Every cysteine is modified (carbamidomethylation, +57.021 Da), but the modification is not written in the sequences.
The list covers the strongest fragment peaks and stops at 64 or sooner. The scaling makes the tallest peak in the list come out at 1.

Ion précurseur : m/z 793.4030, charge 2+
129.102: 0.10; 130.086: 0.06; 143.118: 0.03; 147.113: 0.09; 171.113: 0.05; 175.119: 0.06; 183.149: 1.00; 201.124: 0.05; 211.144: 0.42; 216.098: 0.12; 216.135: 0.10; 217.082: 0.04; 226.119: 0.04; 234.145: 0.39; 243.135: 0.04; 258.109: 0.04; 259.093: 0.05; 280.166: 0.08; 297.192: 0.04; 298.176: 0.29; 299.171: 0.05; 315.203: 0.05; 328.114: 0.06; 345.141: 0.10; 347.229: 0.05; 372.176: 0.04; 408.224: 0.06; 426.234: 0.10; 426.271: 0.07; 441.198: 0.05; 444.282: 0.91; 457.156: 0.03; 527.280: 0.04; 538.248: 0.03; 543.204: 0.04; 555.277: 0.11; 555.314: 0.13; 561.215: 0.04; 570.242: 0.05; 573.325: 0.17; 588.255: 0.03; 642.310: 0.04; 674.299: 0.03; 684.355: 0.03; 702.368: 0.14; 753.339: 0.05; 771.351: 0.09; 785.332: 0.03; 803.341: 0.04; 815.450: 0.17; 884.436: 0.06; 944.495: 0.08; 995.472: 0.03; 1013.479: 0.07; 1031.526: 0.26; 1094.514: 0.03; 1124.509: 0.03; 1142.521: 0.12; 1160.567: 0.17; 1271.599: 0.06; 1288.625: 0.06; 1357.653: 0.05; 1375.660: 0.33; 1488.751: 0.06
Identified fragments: y1 147.11 | y2 234.15 | y3 347.23 | y4 444.28 | y5 573.33 | y6 702.37 | y7 815.45 | y8 944.50 | y9 1031.53 | y10 1160.57 | y11 1288.63 | y12 1375.66 | y13 1488.75 | b2 211.14 | b3 298.18 | b4 426.23 | b5 555.28 | b6 642.31 | b7 771.35 | b8 884.44 | b9 1013.48 | b10 1142.52 | y1-H2O 129.10 | y1-NH3 130.09 | y2-H2O 216.14 | y4-H2O 426.27 | y5-H2O 555.31 | y6-H2O 684.36 | y11-NH3 1271.60 | y12-H2O 1357.65 | b3-H2O 280.17 | b5-NH3 538.25 | b7-H2O 753.34 | b9-H2O 995.47 | b10-H2O 1124.51 | a2 183.15 | a5 527.28 | int LS 201.12 | int SQ 216.10 | int ES 217.08 | int EL 243.14 | int QE 258.11 | int EE 259.09 | int SQE 345.14 | int ELE 372.18
Peptide candidates:
#1 PLSQESELEEPLSK, 99%
Elemental formula: C68H112N16O27 | Calculated monoisotopic mass: 1584.7883 Da | Precursor mass error: +2.0 ppm | Neutral mass: 1584.791 Da | Order not shown by the fragments: none

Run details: Biological source: Homo sapiens. Sample details: clinical group: histologically normal; time: adult; material: testis; extract: basic reversed-phase peptide fractionation; method: basic reversed-phase fractionation, LTQ Orbitrap Elite; fraction: 19. Ions fragmented via HCD.